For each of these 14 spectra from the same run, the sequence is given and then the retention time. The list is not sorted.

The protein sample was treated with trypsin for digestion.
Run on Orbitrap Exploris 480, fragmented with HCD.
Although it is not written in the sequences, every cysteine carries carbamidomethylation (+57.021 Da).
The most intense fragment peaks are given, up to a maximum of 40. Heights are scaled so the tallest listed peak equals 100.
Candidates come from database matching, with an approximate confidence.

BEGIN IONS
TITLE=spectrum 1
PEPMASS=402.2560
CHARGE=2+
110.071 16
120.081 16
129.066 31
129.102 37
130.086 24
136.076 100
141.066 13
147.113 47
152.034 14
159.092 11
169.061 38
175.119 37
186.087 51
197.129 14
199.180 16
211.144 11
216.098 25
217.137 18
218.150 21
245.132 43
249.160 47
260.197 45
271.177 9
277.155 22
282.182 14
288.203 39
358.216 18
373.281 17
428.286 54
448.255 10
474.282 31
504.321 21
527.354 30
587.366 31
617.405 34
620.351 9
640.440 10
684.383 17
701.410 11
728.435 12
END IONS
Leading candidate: YLVPLAK
How sure: 99%
Also possible: n/a
Marked peaks:
m/z 147.113: y(1)
m/z 218.150: y(2)
m/z 428.286: y(4)
m/z 527.354: y(5)
m/z 640.440: y(6)
m/z 277.155: b(2)
m/z 129.102: y(1)-18
m/z 130.086: y(1)-17
m/z 358.216: b(3)-18
m/z 249.160: a(2)
m/z 282.182: internal PLA
m/z 136.076: Y immonium
RT (min): 55.5

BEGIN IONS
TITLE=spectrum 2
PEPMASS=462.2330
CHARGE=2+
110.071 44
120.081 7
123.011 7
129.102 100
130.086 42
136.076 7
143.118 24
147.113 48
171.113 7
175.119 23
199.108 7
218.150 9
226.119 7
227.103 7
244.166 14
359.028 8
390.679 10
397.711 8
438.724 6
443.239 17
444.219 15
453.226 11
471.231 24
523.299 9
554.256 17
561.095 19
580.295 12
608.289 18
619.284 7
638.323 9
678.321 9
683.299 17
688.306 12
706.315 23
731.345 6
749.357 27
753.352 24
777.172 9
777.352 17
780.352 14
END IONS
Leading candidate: EREFGSAK
How sure: 99%
Also possible: n/a
Marked peaks:
m/z 147.113: y(1)
m/z 218.150: y(2)
m/z 397.711: y(7)^2
m/z 619.284: b(5)
m/z 706.315: b(6)
m/z 777.352: b(7)
m/z 129.102: y(1)-18
m/z 130.086: y(1)-17
m/z 688.306: b(6)-18
m/z 678.321: a(6)
m/z 749.357: a(7)
m/z 453.226: precursor-18^2
m/z 120.081: F immonium
Another precursor seems to contribute: RNAEHPEYTDR, 3+, precursor 463.22. Ions: y(1) 175.119, b(4) 471.231, y(4) 554.256, b(5) 608.289, y(5) 683.299, y(6) 780.352
RT (min): 29.5

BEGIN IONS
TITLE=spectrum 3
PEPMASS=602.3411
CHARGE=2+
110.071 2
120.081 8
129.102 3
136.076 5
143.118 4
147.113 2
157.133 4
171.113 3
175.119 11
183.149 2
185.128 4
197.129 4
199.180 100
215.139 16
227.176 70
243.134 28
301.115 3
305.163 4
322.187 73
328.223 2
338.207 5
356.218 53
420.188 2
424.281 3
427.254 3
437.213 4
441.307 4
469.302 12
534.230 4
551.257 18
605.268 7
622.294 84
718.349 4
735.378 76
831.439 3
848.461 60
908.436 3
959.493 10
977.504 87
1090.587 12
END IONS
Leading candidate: LLELIANDFR
How sure: 99%
Also possible: n/a
Marked peaks:
m/z 175.119: y(1)
m/z 322.187: y(2)
m/z 437.213: y(3)
m/z 551.257: y(4)
m/z 622.294: y(5)
m/z 735.378: y(6)
m/z 848.461: y(7)
m/z 977.504: y(8)
m/z 1090.587: y(9)
m/z 227.176: b(2)
m/z 356.218: b(3)
m/z 469.302: b(4)
m/z 305.163: y(2)-17
m/z 420.188: y(3)-17
m/z 534.230: y(4)-17
m/z 605.268: y(5)-17
m/z 718.349: y(6)-17
m/z 831.439: y(7)-17
m/z 959.493: y(8)-18
m/z 338.207: b(3)-18
m/z 199.180: a(2)
m/z 328.223: a(3)
m/z 441.307: a(4)
m/z 157.133: internal IA-28
m/z 185.128: internal IA
m/z 215.139: internal LE-28
m/z 243.134: internal LE
m/z 301.115: internal AND
m/z 427.254: internal ELIA
m/z 120.081: F immonium
RT (min): 68.4

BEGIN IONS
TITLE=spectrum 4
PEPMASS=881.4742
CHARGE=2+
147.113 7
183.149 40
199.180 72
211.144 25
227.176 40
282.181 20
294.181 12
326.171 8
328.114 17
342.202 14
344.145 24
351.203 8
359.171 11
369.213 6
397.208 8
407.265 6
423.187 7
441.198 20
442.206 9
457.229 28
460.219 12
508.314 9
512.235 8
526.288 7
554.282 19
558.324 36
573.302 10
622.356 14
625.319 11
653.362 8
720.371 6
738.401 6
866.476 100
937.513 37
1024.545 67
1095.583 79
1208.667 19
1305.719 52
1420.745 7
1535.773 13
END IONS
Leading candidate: ILDDPIASAPFNTLFK
How sure: 99%
Also possible: n/a
Marked peaks:
m/z 147.113: y(1)
m/z 294.181: y(2)
m/z 407.265: y(3)
m/z 508.314: y(4)
m/z 622.356: y(5)
m/z 866.476: y(7)
m/z 937.513: y(8)
m/z 1024.545: y(9)
m/z 1095.583: y(10)
m/z 1208.667: y(11)
m/z 1305.719: y(12)
m/z 653.362: y(12)^2
m/z 1420.745: y(13)
m/z 1535.773: y(14)
m/z 227.176: b(2)
m/z 342.202: b(3)
m/z 457.229: b(4)
m/z 554.282: b(5)
m/z 738.401: b(7)
m/z 199.180: a(2)
m/z 526.288: a(5)
m/z 183.149: internal PI-28
m/z 211.144: internal PI
m/z 282.181: internal PIA
m/z 326.171: internal DPI
m/z 328.114: internal DDP
m/z 344.145: internal LDD
m/z 359.171: internal PFN
m/z 369.213: internal PIAS
m/z 397.208: internal DPIA
m/z 441.198: internal LDDP
m/z 460.219: internal PFNT
m/z 573.302: internal PFNTL
m/z 720.371: internal PFNTLF
RT (min): 74.2

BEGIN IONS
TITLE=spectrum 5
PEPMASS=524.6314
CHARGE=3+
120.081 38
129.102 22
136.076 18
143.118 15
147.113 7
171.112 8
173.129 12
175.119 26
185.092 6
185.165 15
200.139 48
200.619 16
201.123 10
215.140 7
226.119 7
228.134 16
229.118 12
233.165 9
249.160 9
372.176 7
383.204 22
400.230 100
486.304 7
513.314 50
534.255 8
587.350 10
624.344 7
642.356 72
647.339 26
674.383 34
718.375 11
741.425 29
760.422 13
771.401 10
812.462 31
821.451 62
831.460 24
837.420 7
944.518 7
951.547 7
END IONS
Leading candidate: FKEEIIAVEIPQR
How sure: 99%
Also possible: n/a
Marked peaks:
m/z 175.119: y(1)
m/z 400.230: y(3)
m/z 200.619: y(3)^2
m/z 513.314: y(4)
m/z 642.356: y(5)
m/z 741.425: y(6)
m/z 812.462: y(7)
m/z 534.255: b(4)
m/z 647.339: b(5)
m/z 760.422: b(6)
m/z 831.460: b(7)
m/z 383.204: y(3)-17
m/z 624.344: y(5)-18
m/z 143.118: internal AV-28
m/z 171.112: internal AV
m/z 201.123: internal VE-28
m/z 226.119: internal PQ
m/z 229.118: internal VE
m/z 372.176: internal EEI
m/z 120.081: F immonium
RT (min): 59.3

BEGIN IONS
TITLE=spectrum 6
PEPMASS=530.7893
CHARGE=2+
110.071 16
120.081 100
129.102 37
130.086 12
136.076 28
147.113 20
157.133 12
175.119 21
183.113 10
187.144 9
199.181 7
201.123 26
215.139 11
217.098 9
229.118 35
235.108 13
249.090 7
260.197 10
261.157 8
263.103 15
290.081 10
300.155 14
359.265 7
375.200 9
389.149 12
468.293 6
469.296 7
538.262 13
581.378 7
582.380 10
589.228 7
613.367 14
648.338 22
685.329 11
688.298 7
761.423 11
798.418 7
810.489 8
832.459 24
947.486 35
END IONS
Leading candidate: IDALCEVLK
How sure: 99%
Also possible: n/a
Marked peaks:
m/z 147.113: y(1)
m/z 260.197: y(2)
m/z 359.265: y(3)
m/z 648.338: y(5)
m/z 761.423: y(6)
m/z 832.459: y(7)
m/z 947.486: y(8)
m/z 229.118: b(2)
m/z 300.155: b(3)
m/z 129.102: y(1)-18
m/z 130.086: y(1)-17
m/z 201.123: a(2)
m/z 389.149: internal CEV
RT (min): 60.3

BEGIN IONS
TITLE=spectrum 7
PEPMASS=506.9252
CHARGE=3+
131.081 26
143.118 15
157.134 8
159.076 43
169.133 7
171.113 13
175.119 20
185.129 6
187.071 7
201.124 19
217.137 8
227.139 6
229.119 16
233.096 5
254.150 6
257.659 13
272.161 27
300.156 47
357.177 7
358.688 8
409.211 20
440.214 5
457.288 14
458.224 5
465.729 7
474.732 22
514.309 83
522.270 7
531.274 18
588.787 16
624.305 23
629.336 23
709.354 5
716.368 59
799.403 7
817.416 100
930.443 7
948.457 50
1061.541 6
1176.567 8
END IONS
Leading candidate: TGLADLMTSDGPGKR
How sure: 99%
Also possible: n/a
Marked peaks:
m/z 175.119: y(1)
m/z 457.288: y(4)
m/z 514.309: y(5)
m/z 257.659: y(5)^2
m/z 629.336: y(6)
m/z 716.368: y(7)
m/z 358.688: y(7)^2
m/z 817.416: y(8)
m/z 409.211: y(8)^2
m/z 948.457: y(9)
m/z 474.732: y(9)^2
m/z 1061.541: y(10)
m/z 531.274: y(10)^2
m/z 1176.567: y(11)
m/z 588.787: y(11)^2
m/z 624.305: y(12)^2
m/z 709.354: y(14)^2
m/z 159.076: b(2)
m/z 272.161: b(3)
m/z 458.224: b(5)
m/z 799.403: y(8)-18
m/z 930.443: y(9)-18
m/z 465.729: y(9)-18^2
m/z 522.270: y(10)-18^2
m/z 254.150: b(3)-18
m/z 440.214: b(5)-18
m/z 131.081: a(2)
m/z 143.118: internal GL-28
m/z 157.134: internal LA-28
m/z 171.113: internal GL
m/z 185.129: internal LA
m/z 187.071: internal AD
m/z 201.124: internal DL-28
m/z 229.119: internal DL
m/z 233.096: internal MT
m/z 300.156: internal LAD
m/z 357.177: internal GLAD
RT (min): 55.7

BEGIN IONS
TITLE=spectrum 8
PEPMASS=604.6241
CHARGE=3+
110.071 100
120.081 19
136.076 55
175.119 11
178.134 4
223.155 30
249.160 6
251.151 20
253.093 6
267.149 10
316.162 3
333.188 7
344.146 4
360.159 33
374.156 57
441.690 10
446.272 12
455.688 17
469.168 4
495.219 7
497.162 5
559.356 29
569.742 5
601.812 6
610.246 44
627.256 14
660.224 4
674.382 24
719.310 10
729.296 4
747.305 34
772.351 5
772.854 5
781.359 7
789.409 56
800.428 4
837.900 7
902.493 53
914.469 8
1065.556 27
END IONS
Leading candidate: HIEDDHYIDDLLSAR
How sure: 99%
Also possible: n/a
Marked peaks:
m/z 175.119: y(1)
m/z 333.188: y(3)
m/z 446.272: y(4)
m/z 559.356: y(5)
m/z 674.382: y(6)
m/z 789.409: y(7)
m/z 902.493: y(8)
m/z 1065.556: y(9)
m/z 601.812: y(10)^2
m/z 781.359: y(13)^2
m/z 837.900: y(14)^2
m/z 251.151: b(2)
m/z 495.219: b(4)
m/z 610.246: b(5)
m/z 747.305: b(6)
m/z 374.156: b(6)^2
m/z 455.688: b(7)^2
m/z 569.742: b(9)^2
m/z 627.256: b(10)^2
m/z 316.162: y(3)-17
m/z 772.351: y(13)-18^2
m/z 729.296: b(6)-18
m/z 223.155: a(2)
m/z 719.310: a(6)
m/z 253.093: internal DH
m/z 344.146: internal IDD
m/z 497.162: internal EDDH
m/z 110.071: H immonium
m/z 136.076: Y immonium
m/z 772.854: y(13)-18^2 M+1
RT (min): 60.1

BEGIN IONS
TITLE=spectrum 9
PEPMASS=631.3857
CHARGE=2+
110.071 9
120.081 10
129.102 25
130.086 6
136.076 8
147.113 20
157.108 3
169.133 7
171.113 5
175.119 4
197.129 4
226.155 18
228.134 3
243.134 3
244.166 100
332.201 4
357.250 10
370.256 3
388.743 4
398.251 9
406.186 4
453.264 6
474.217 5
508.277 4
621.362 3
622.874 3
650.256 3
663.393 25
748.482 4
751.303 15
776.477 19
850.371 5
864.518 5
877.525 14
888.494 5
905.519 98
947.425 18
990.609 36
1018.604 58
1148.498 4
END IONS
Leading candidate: RQLPPALELPK
How sure: 99%
Also possible: n/a
Marked peaks:
m/z 147.113: y(1)
m/z 244.166: y(2)
m/z 357.250: y(3)
m/z 864.518: y(8)
m/z 398.251: b(3)
m/z 663.393: b(6)
m/z 332.201: b(6)^2
m/z 776.477: b(7)
m/z 388.743: b(7)^2
m/z 905.519: b(8)
m/z 453.264: b(8)^2
m/z 1018.604: b(9)
m/z 129.102: y(1)-18
m/z 130.086: y(1)-17
m/z 226.155: y(2)-18
m/z 888.494: b(8)-17
m/z 370.256: a(3)
m/z 748.482: a(7)
m/z 877.525: a(8)
m/z 990.609: a(9)
m/z 622.874: precursor-17^2
m/z 243.134: internal LE
m/z 508.277: internal PPALE
m/z 621.362: internal PPALEL
RT (min): 54.9

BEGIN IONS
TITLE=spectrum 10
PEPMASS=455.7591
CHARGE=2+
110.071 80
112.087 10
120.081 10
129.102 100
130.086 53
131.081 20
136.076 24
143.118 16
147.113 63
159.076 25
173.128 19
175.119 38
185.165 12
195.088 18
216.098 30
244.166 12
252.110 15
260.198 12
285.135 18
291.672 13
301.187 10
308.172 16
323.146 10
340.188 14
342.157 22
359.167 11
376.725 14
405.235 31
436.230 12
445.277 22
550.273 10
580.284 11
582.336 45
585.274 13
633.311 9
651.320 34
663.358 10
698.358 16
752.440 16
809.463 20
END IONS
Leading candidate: TGGIHNALK
How sure: 99%
Also possible: n/a
Marked peaks:
m/z 147.113: y(1)
m/z 260.198: y(2)
m/z 445.277: y(4)
m/z 582.336: y(5)
m/z 291.672: y(5)^2
m/z 752.440: y(7)
m/z 376.725: y(7)^2
m/z 809.463: y(8)
m/z 405.235: y(8)^2
m/z 159.076: b(2)
m/z 216.098: b(3)
m/z 580.284: b(6)
m/z 651.320: b(7)
m/z 129.102: y(1)-18
m/z 130.086: y(1)-17
m/z 633.311: b(7)-18
m/z 131.081: a(2)
m/z 252.110: internal HN
m/z 308.172: internal GIH
m/z 323.146: internal HNA
m/z 436.230: internal IHNA
m/z 110.071: H immonium
RT (min): 33.5

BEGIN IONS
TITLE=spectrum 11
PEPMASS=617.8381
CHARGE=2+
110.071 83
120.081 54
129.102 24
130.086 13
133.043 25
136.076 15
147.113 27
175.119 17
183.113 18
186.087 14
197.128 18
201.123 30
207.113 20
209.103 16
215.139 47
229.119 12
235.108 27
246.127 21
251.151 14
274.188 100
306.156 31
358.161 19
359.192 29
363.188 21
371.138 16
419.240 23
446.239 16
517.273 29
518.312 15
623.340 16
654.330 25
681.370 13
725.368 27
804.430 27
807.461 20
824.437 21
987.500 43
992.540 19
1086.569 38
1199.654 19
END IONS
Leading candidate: EIGQALFISEK
How sure: 99%
Also possible: n/a
Marked peaks:
m/z 147.113: y(1)
m/z 363.188: y(3)
m/z 623.340: y(5)
m/z 807.461: y(7)
m/z 992.540: y(9)
m/z 129.102: y(1)-18
m/z 130.086: y(1)-17
m/z 215.139: a(2)
m/z 120.081: F immonium
RT (min): 59.9

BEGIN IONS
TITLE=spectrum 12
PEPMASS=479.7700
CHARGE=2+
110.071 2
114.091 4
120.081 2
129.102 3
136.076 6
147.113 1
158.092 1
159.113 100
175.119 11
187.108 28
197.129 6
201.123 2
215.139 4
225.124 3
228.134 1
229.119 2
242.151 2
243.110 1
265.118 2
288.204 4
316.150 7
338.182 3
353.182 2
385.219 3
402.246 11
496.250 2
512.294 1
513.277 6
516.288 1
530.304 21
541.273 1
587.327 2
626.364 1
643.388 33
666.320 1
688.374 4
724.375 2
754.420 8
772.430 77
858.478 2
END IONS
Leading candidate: SVELQNLR
How sure: 99%
Also possible: n/a
Marked peaks:
m/z 175.119: y(1)
m/z 288.204: y(2)
m/z 402.246: y(3)
m/z 530.304: y(4)
m/z 643.388: y(5)
m/z 772.430: y(6)
m/z 187.108: b(2)
m/z 316.150: b(3)
m/z 158.092: y(1)-17
m/z 385.219: y(3)-17
m/z 512.294: y(4)-18
m/z 513.277: y(4)-17
m/z 626.364: y(5)-17
m/z 754.420: y(6)-18
m/z 159.113: a(2)
m/z 201.123: internal VE-28
m/z 228.134: internal NL
m/z 229.119: internal VE
m/z 242.151: internal LQ
m/z 243.110: internal QN
RT (min): 49.2

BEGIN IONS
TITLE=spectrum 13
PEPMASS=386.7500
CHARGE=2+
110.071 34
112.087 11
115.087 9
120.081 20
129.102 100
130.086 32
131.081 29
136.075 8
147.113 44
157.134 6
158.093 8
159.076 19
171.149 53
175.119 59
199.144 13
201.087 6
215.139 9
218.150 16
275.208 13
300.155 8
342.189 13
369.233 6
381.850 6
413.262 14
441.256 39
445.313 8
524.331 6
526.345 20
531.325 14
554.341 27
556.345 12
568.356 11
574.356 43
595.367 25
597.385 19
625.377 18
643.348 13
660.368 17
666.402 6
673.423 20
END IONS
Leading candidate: VVEAVKK
How sure: 99%
Also possible: n/a
Marked peaks:
m/z 147.113: y(1)
m/z 275.208: y(2)
m/z 445.313: y(4)
m/z 574.356: y(5)
m/z 673.423: y(6)
m/z 199.144: b(2)
m/z 129.102: y(1)-18
m/z 130.086: y(1)-17
m/z 556.345: y(5)-18
m/z 171.149: a(2)
m/z 300.155: internal VEA
RT (min): 28.5

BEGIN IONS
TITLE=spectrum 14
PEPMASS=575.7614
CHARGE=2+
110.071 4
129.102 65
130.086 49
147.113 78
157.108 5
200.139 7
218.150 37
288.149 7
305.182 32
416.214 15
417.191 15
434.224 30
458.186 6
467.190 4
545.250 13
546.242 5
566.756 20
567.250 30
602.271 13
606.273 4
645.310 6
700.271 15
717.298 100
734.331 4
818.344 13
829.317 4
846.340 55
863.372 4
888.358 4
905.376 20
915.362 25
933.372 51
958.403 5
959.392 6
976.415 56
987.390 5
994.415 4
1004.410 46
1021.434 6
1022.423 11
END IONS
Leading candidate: RMEQGDESAK
How sure: 99%
Also possible: n/a
Marked peaks:
m/z 147.113: y(1)
m/z 218.150: y(2)
m/z 305.182: y(3)
m/z 434.224: y(4)
m/z 606.273: y(6)
m/z 734.331: y(7)
m/z 863.372: y(8)
m/z 994.415: y(9)
m/z 288.149: b(2)
m/z 417.191: b(3)
m/z 545.250: b(4)
m/z 602.271: b(5)
m/z 717.298: b(6)
m/z 846.340: b(7)
m/z 933.372: b(8)
m/z 467.190: b(8)^2
m/z 1004.410: b(9)
m/z 129.102: y(1)-18
m/z 130.086: y(1)-17
m/z 200.139: y(2)-18
m/z 416.214: y(4)-18
m/z 700.271: b(6)-17
m/z 829.317: b(7)-17
m/z 915.362: b(8)-18
m/z 458.186: b(8)-18^2
m/z 987.390: b(9)-17
m/z 818.344: a(7)
m/z 905.376: a(8)
m/z 976.415: a(9)
m/z 566.756: precursor-18^2
m/z 567.250: precursor-17^2
RT (min): 25.7